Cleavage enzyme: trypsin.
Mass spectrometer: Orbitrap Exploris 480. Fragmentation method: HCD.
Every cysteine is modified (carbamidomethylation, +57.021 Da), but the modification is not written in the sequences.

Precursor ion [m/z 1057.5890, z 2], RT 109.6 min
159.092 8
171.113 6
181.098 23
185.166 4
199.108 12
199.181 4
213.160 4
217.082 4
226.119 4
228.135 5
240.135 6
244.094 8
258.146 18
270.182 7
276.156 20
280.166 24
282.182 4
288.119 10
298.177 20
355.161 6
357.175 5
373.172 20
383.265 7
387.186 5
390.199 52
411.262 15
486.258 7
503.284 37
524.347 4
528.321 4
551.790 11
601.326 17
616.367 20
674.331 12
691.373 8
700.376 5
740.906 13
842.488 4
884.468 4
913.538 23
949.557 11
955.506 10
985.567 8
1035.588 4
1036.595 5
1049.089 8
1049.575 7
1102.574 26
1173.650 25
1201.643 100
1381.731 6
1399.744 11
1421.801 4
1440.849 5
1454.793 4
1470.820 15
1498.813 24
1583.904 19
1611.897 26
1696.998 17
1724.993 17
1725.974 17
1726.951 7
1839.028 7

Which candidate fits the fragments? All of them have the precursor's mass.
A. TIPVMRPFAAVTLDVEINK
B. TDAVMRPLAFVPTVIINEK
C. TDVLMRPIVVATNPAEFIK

Candidate B, TDAVMRPLAFVPTVIINEK.

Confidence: high
Fragment matches:
171.11	internal-AV
181.10	internal-PT-18
185.17	internal-VI-28
199.11	internal-PT
213.16	internal-VI
217.08	b2
228.14	internal-IN
244.09	internal-NE
258.15	y2-18
276.16	y2
280.17	internal-VPT-18
282.18	internal-PLA
288.12	b3
298.18	internal-VPT
357.18	internal-INE
373.17	y3-17
387.19	b4
390.20	y3
411.26	internal-PTVI
486.26	y4-17
503.28	y4
524.35	internal-PTVII
528.32	internal-PLAFV
551.79	b10^2+
601.33	b11^2+
616.37	y5
674.33	b6
691.37	b13-18^2+
700.38	b13^2+
740.91	b14-18^2+
884.47	b8
913.54	y8
949.56	y17^2+
955.51	b9
1102.57	b10
1173.65	a11
1201.64	b11
1381.73	b13-18
1399.74	b13
1440.85	y13
1470.82	a14
1498.81	b14
1583.90	a15
1611.90	b15
1724.99	b16
1839.03	b17